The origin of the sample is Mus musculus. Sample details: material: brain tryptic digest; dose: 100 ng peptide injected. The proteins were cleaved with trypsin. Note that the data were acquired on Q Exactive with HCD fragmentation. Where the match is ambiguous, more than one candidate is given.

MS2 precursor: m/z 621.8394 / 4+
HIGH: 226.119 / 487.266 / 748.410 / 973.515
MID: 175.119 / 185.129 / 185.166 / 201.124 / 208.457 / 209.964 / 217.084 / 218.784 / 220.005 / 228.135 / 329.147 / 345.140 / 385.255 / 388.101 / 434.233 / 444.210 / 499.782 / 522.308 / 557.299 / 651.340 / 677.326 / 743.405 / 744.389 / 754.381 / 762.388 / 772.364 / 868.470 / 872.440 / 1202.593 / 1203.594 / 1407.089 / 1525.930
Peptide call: none found